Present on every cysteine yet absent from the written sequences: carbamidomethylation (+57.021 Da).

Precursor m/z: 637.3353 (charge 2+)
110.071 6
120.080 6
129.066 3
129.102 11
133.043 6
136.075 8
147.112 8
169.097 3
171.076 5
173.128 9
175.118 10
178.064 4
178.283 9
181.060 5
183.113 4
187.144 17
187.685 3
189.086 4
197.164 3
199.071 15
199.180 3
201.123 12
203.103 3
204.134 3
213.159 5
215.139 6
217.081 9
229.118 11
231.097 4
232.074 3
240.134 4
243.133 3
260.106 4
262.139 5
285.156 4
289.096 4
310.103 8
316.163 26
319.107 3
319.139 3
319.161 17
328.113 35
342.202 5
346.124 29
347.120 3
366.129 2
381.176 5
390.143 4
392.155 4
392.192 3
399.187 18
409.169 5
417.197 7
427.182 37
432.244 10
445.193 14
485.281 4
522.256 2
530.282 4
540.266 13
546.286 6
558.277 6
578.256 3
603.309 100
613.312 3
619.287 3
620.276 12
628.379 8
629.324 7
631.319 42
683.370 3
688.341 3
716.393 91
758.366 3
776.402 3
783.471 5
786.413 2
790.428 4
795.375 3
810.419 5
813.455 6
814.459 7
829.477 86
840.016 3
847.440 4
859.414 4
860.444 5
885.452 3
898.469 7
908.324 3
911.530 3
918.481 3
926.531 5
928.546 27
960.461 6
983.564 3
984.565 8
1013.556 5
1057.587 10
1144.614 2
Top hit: ESEVLIGNLGDK (confidence 99%)
PTMs: none
Calculated monoisotopic mass: 1272.6561 Da
Error: -0.1 ppm
Explained intensity: 59%
Bond coverage: 11 of 11
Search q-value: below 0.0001
Protein match: Exocyst complex component 4 (EXOC4, Q96A65)
Protein positions: 682-693
Species: Homo sapiens
Matched peaks: y1 +K (147.112), y2 +D (262.139), y3 +G (319.161), y4 +L (432.244), y5 +N (546.286), y6 +G (603.309), y7 +I (716.393), y8 +L (829.477), y9 +V (928.546), y10 +E (1057.587), y11 +S (1144.614), b2 +ES (217.081), b3 +E (346.124), b4 +V (445.193), b5 +L (558.277), y1-H2O (129.102), b2-H2O (199.071), b3-H2O (328.113), b4-H2O (427.182), b5-H2O (540.266), a2 (189.086), a4 (417.197), a5 (530.282), int. EV-CO (201.123), int. VL (213.159), int. EV (229.118), int. IGN (285.156), int. EVL (342.202)

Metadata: Sample organism: Homo sapiens. Experimental condition: strain: U2OS; material: cells; genotype: overexpression of TMEM55B-GFP; extract: GFP immunoprecipitation, gel bands. Proteins were cut into peptides with trypsin. Mass spectrometer: Orbitrap Fusion Lumos. Fragmentation method: HCD.